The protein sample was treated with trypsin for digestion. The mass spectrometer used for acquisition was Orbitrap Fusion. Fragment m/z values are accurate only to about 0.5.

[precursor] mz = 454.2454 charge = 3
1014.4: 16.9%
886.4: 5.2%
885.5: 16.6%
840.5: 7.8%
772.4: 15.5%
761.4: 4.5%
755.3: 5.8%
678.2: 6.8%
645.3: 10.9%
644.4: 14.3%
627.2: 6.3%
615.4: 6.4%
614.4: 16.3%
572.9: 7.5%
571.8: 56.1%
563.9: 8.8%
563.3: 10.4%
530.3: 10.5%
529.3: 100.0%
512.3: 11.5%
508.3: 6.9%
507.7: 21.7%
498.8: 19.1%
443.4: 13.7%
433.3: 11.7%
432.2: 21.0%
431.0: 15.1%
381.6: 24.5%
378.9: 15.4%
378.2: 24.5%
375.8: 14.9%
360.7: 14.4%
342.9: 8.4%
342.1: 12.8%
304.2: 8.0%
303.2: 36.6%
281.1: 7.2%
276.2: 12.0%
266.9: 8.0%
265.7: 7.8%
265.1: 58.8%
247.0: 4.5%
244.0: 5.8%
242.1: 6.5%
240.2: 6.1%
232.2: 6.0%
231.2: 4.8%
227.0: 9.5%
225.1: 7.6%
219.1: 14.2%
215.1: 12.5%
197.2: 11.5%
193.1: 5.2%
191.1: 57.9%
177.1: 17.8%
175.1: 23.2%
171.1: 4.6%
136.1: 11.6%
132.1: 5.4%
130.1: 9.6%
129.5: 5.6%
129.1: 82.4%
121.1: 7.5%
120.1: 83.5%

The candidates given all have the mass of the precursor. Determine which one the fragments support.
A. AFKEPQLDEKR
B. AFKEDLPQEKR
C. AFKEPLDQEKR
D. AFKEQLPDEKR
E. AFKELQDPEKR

Option E. Matched ions (b and y): 11 for A, 11 for B, 12 for C, 12 for D and 14 for E.

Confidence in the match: 0.99
Marked peaks: y1 +R at 175.1, y2 +K at 303.2, y3 +E at 432.2, y4 +P at 529.3, y4^2 at 265.1, y5 +D at 644.4, y6 +Q at 772.4, y7 +L at 885.5, y7^2 at 443.4, y8 +E at 1014.4, y8^2 at 507.7, y9^2 +K at 571.8, y9^3 at 381.6, b2 +AF at 219.1, y4-NH3 at 512.3, y6-NH3 at 755.3, y8-H2O^2 at 498.8, a2 at 191.1, immonium F at 120.1, y4+i at 530.3, y7+i at 886.4